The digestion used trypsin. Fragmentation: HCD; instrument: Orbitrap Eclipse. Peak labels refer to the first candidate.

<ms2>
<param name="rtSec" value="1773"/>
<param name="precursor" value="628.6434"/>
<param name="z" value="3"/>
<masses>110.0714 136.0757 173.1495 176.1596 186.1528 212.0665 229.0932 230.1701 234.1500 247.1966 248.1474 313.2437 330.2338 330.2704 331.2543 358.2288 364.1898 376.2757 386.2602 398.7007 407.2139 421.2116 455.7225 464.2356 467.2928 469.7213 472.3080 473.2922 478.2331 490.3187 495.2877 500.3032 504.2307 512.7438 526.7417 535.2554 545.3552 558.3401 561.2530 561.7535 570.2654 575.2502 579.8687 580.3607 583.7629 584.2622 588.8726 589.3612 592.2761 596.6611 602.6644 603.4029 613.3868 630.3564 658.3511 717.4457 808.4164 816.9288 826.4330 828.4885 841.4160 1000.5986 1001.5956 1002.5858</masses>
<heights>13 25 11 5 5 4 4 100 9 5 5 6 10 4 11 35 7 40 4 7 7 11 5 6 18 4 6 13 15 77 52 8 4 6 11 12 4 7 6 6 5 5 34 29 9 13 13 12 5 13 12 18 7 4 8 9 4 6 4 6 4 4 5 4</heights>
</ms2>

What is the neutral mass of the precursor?
Take the m/z, subtract 1.00728, multiply what remains by 3, and you get 1882.908 Da.

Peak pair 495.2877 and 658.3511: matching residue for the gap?
Observed difference: 163.0634. Matching residue: tyrosine (Y). Residue mass: 163.0633.

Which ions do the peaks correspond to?
H immonium 110.0714
Y immonium 136.0757
internal-NN 229.0932
intact tag 230.1701
b2²⁺ 248.1474
a1 330.2338
b1 358.2288
b4-H3PO4²⁺ 364.1898
y1 376.2757
b5-H3PO4²⁺ 421.2116
a2 467.2928
y2-H2O 472.3080
y2-NH3 473.2922
b6-H3PO4²⁺ 478.2331
y2 490.3187
b2 495.2877
b7-H3PO4²⁺ 535.2554
b8-H3PO4²⁺ 592.2761
y3 603.4029
a3 630.3564
b3 658.3511
y4 717.4457
b5-H3PO4 841.4160

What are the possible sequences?
[TMT6plex]-QHYS[Phospho]NNNNINK[TMT6plex] (prob. 99%)

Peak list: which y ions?
y1, y2, y3 and y4.